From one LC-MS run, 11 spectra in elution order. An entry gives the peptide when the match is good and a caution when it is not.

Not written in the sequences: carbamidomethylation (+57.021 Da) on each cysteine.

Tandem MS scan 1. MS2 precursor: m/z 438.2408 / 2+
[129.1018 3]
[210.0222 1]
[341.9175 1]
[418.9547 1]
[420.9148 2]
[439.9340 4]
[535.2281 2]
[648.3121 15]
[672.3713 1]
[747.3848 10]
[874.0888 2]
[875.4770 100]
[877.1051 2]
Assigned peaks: 535.2281 y(4); 648.3121 y(5); 747.3848 y(6); 875.4770 p
Call: KVLAECR
Match confidence: 99%
Mods: only the fixed ones; Explained intensity: 88%; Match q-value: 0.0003; Protein match: Large ribosomal subunit protein uL2 (rplB, Q3K5Z1); Observed mass: 874.467 Da

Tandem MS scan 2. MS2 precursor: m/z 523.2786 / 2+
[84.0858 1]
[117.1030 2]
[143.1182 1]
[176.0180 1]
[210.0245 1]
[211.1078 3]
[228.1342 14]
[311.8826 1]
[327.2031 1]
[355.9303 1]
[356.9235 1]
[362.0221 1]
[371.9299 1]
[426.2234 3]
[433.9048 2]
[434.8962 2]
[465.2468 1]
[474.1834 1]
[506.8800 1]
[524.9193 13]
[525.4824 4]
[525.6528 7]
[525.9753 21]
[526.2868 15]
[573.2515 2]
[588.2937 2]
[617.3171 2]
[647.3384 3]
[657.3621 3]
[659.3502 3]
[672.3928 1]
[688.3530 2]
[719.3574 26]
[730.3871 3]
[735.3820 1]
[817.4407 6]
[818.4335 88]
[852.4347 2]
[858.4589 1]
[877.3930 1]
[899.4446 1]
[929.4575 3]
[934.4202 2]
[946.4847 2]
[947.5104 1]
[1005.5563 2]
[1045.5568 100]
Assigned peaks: 211.1078 b(2)-NH3; 228.1342 b(2); 327.2031 b(3); 474.1834 internal SEQE; 719.3574 y(6); 818.4335 y(7); 899.4446 b(8); 929.4575 y(8)-NH3; 946.4847 y(8); 1045.5568 p
Call: VQVSEQEVK
Match confidence: 98%
Mods: none; Explained intensity: 67%; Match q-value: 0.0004; Observed mass: 1044.543 Da

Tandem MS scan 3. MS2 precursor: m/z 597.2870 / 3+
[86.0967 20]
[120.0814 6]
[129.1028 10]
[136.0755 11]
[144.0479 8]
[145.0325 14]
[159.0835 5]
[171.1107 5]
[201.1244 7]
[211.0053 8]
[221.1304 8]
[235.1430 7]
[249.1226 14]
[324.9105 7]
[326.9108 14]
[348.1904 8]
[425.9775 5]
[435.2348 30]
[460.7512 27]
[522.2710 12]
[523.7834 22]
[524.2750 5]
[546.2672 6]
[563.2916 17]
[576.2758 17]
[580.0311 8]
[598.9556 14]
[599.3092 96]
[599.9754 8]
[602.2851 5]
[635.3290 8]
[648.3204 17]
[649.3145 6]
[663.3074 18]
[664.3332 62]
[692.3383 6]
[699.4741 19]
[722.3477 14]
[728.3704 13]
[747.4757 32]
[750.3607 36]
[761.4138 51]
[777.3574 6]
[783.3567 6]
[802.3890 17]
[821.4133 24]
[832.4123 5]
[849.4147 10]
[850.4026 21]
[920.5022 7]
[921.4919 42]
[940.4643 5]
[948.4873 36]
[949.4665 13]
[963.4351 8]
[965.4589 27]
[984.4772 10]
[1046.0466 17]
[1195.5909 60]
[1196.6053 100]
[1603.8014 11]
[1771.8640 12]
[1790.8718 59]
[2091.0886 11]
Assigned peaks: 136.0755 immonium Y; 435.2348 y(3); 546.2672 y(4)-NH3; 563.2916 y(4); 664.3332 y(5); 802.3890 y(13) 2+; 963.4351 b(9); 1603.8014 y(13)
Call: DAPSKYVDSYTQPYR
Match confidence: 90%
Mods: none; Explained intensity: 13%; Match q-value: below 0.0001; Observed mass: 1788.839 Da

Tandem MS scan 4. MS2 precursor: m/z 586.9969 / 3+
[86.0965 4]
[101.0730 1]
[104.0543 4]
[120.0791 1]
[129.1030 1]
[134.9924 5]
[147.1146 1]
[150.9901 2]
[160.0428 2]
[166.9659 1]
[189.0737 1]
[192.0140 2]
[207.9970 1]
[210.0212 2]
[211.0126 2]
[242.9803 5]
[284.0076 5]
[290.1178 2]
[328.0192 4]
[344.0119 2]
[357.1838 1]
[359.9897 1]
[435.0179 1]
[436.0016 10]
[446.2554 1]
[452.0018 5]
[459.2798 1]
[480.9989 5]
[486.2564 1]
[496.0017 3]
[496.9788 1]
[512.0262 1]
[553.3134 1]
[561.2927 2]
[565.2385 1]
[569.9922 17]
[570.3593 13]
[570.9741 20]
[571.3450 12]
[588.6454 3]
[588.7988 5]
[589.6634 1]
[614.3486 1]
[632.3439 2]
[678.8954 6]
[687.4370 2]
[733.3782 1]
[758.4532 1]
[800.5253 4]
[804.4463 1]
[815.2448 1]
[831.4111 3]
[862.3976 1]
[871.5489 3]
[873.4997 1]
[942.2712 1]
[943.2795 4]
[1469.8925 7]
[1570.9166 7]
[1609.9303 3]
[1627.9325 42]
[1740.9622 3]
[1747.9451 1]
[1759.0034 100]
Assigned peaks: 86.0965 immonium L/I; 104.0543 immonium M; 129.1030 y(1)-H2O; 147.1146 y(1); 290.1178 b(3); 678.8954 y(12) 2+; 1469.8925 y(13); 1570.9166 y(14); 1609.9303 y(15)-H2O; 1627.9325 y(15)
Call: MGTIESLRPVKIEGTK
Match confidence: 90%
Mods: none; Explained intensity: 22%; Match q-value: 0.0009; Observed mass: 1757.969 Da

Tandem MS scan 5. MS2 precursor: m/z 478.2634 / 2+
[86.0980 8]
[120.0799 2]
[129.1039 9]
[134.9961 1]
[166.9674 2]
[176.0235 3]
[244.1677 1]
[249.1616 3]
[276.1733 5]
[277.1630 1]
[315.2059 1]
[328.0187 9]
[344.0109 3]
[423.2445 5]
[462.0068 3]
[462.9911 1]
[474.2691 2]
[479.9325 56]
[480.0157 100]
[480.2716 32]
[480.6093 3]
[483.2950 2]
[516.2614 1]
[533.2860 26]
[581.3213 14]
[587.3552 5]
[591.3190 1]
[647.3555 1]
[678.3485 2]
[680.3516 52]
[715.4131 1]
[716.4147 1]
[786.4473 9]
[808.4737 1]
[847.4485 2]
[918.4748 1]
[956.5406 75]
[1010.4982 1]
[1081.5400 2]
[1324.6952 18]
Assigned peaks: 120.0799 immonium F; 129.1039 y(1)-H2O; 276.1733 b(2); 423.2445 b(3); 516.2614 y(5)-NH3; 533.2860 y(5); 680.3516 y(6)
Call: KFFGETVK
Match confidence: 65%
Other candidates: other - 35%
Observed mass: 954.512 Da
Apparently also in the isolation window: GIAQLADLR (2+), giving 474.2691 y(4); 483.2950 b(5); 587.3552 y(5); 715.4131 y(6); 786.4473 y(7)

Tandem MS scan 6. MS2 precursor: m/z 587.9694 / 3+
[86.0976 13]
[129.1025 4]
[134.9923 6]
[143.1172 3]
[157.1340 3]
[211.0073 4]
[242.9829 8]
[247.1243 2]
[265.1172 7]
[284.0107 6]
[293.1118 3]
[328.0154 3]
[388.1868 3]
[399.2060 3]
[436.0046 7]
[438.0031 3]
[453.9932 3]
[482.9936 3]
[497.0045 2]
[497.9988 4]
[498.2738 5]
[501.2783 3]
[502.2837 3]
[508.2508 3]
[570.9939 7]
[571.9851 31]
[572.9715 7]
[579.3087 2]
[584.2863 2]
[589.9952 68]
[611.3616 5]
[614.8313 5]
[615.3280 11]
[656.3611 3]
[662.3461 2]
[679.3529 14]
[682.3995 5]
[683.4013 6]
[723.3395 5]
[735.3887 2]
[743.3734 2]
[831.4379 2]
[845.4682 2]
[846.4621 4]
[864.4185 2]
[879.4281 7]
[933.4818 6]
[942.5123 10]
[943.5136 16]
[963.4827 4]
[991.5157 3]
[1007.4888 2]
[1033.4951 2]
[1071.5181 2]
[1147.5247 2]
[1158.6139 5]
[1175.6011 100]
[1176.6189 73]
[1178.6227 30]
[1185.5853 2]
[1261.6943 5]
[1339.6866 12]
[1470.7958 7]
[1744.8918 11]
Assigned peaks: 86.0976 immonium L/I; 265.1172 a(2); 293.1118 b(2); 388.1868 b(3)-H2O; 399.2060 y(3); 498.2738 y(4); 579.3087 y(10) 2+; 611.3616 y(5); 614.8313 y(11) 2+; 682.3995 y(6); 735.3887 y(13) 2+; 845.4682 y(7); 942.5123 y(8); 1339.6866 y(12)-NH3
Call: EYLQANTPYALVSHR
Match confidence: 90%
Mods: none; Explained intensity: 13%; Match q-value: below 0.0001; Protein match: 2-isopropylmalate synthase (leuA, Q3K7C3); Observed mass: 1760.886 Da

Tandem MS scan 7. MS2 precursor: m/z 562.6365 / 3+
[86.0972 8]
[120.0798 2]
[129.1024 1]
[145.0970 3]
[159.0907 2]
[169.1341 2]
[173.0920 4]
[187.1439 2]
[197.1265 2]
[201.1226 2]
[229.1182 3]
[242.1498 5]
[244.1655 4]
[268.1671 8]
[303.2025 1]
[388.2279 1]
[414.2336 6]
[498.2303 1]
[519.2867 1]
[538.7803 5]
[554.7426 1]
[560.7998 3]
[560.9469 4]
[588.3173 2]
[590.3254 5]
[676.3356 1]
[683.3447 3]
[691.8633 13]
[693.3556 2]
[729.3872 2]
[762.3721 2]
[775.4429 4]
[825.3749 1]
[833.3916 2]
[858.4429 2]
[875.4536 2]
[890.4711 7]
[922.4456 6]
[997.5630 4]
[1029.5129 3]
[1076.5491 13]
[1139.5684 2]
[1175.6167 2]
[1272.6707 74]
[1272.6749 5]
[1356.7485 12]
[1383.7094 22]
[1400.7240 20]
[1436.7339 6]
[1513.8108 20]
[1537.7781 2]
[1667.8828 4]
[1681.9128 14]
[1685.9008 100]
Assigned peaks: 86.0972 immonium L/I; 120.0798 immonium F; 129.1024 y(1)-H2O; 145.0970 a(2); 159.0907 immonium W; 173.0920 b(2); 244.1655 y(2); 268.1671 b(3)-H2O; 388.2279 y(7) 2+; 414.2336 b(4); 498.2303 internal PVWD; 519.2867 y(4); 538.7803 y(9) 2+; 588.3173 y(10) 2+; 590.3254 y(5); 683.3447 internal PVWDGK; 691.8633 y(12)-H2O 2+; 775.4429 y(7); 890.4711 y(8); 1076.5491 y(9); 1175.6167 y(10); 1272.6749 y(11); 1383.7094 y(12)-NH3; 1400.7240 y(12); 1513.8108 y(13); 1685.9008 p
Call: ATIQPVWDGKAFQPK
Match confidence: 99%
Mods: none; Explained intensity: 61%; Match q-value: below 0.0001; Observed mass: 1684.888 Da
Apparently also in the isolation window: FTAEVYVLSKEEGGR (3+), giving 762.3721 y(7); 875.4536 y(8); 1436.7339 y(13); 1537.7781 y(14)

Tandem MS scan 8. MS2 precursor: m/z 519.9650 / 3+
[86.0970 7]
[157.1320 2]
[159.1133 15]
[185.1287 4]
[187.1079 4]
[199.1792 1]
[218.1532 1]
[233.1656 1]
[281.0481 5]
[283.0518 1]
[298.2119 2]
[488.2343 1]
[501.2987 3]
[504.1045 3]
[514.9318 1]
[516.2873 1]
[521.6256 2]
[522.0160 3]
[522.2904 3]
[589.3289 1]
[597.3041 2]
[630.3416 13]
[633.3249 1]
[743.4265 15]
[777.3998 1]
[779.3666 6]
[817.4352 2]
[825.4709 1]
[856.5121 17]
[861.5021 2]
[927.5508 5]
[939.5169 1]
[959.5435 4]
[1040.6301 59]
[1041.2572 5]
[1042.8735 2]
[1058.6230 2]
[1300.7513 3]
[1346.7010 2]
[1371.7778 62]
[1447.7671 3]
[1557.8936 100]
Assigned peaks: 86.0970 immonium L/I; 159.1133 a(2); 187.1079 b(2); 218.1532 y(2); 589.3289 y(5); 959.5435 y(8); 1040.6301 y(9)-H2O; 1058.6230 y(9); 1300.7513 y(11); 1371.7778 y(12); 1557.8936 p
Call: SVAELVEKLKNEAK
Match confidence: 90%
Mods: none; Explained intensity: 69%; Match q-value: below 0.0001; Observed mass: 1556.873 Da

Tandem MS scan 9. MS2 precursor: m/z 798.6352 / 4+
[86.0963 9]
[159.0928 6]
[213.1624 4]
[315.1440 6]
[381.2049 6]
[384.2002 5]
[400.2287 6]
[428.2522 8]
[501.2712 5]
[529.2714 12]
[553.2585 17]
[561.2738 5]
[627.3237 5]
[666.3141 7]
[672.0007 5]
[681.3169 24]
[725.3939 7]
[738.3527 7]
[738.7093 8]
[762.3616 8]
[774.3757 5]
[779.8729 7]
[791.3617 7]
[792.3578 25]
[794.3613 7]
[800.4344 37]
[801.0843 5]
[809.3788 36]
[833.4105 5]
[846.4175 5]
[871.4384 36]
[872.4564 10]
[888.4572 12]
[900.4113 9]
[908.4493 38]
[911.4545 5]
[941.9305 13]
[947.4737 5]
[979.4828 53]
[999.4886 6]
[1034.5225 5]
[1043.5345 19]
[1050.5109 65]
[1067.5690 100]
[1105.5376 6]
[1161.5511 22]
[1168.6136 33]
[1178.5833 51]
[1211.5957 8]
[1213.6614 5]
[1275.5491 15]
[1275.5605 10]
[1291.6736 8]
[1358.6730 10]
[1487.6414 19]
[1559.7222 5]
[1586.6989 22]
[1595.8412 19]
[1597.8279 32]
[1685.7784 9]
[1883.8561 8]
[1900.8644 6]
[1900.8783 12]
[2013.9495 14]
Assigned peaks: 86.0963 immonium L/I; 384.2002 b(3); 428.2522 internal VNTL; 553.2585 y(5); 681.3169 y(6); 738.3527 b(20) 3+; 791.3617 y(7)-H2O; 792.3578 y(7)-NH3; 809.3788 y(7); 900.4113 b(16) 2+; 908.4493 y(8); 941.9305 b(17)-H2O 2+; 979.4828 y(9); 1050.5109 y(10); 1161.5511 y(11)-NH3; 1178.5833 y(11); 1275.5491 b(11); 1291.6736 y(12); 1487.6414 b(13); 1586.6989 b(14); 1685.7784 b(15); 1883.8561 b(17)-NH3; 1900.8644 b(17); 2013.9495 b(18)
Call: FVHGGEYHAYNPDVVNTLQAAVQQGDYAK
Match confidence: 99%
Mods: none; Explained intensity: 50%; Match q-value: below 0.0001; Observed mass: 3190.512 Da
Apparently also in the isolation window: AGWITPVPGGVGPMTR (2+), giving 315.1440 b(3); 725.3939 b(7); 1067.5690 y(11); 1168.6136 y(12)

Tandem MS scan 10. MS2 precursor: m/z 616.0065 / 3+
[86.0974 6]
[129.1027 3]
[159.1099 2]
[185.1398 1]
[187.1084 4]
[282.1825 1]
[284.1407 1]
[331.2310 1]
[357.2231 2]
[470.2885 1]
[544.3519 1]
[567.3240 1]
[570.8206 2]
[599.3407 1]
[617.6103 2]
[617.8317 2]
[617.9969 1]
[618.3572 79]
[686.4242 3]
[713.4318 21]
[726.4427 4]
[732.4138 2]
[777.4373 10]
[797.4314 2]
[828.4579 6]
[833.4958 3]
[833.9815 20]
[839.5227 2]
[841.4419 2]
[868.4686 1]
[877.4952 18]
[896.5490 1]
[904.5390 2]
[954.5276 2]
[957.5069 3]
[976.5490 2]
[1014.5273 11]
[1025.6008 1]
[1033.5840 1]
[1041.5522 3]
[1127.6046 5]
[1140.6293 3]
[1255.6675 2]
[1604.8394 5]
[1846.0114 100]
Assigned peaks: 86.0974 immonium L/I; 544.3519 y(4); 686.4242 y(6); 833.4958 y(7); 904.5390 y(8); 1033.5840 y(9); 1604.8394 y(14); 1846.0114 p
Call: LKDDELVEAFAALQKR
Match confidence: 90%
Mods: none; Explained intensity: 35%; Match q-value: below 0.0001; Observed mass: 1844.998 Da

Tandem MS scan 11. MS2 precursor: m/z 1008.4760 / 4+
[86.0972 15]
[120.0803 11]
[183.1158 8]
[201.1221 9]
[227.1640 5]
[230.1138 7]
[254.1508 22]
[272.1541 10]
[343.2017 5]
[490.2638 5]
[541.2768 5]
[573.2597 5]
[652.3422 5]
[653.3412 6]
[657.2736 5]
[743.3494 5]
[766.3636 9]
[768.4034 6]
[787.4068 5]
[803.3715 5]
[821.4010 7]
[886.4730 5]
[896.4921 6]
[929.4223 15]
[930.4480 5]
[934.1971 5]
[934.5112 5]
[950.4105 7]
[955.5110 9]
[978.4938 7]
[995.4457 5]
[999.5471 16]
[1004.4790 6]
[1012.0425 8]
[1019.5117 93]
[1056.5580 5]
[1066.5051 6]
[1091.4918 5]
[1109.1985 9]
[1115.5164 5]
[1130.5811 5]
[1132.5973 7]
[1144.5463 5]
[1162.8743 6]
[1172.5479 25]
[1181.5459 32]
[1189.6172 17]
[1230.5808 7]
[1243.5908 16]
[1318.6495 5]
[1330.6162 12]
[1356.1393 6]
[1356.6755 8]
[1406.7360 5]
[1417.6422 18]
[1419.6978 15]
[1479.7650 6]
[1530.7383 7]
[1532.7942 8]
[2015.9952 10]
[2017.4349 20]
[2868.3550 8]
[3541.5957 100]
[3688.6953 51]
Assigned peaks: 86.0972 immonium L/I; 120.0803 immonium F; 183.1158 b(2)-H2O; 201.1221 b(2); 230.1138 internal SAA; 254.1508 b(3)-H2O; 343.2017 b(4); 490.2638 b(5); 652.3422 y(6); 766.3636 y(7); 821.4010 y(15)-NH3 2+; 929.4223 y(8); 950.4105 b(10); 1115.5164 y(9); 1144.5463 y(21) 2+; 1172.5479 y(10); 1243.5908 y(11); 1330.6162 y(12); 1356.1393 y(24) 2+; 1417.6422 y(13); 1530.7383 y(14); 3541.5957 y(33); 3688.6953 y(34)
Call: ISAAFGCGADTLGVFFEKEGEEGKLSSAGWYNSAAFEK
Match confidence: 90%
Mods: only the fixed ones; Explained intensity: 48%; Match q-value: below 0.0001; Protein match: Enoyl-[acyl-carrier-protein] reductase [NADH] (fabV, C3K5J5); Observed mass: 4029.875 Da

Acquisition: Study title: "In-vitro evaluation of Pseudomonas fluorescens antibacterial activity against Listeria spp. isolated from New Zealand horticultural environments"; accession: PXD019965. The sample derives from Pseudomonas fluorescens. Cultures grown 24 h in BHI broth, pelleted; whole-cell lysates urea-denatured, cysteines alkylated with iodoacetamide, trypsin digested; nanoLC-MS/MS on TripleTOF 6600 with information-dependent acquisition, ProteinPilot search against UniProt P. fluorescens. Recorded for this sample: material: cells; medium: BHI broth; time: 24 h growth; extract: whole-cell lysate, tryptic digest. Enzymatic digestion was performed using trypsin. For these measurements the instrument was TripleTOF 6600.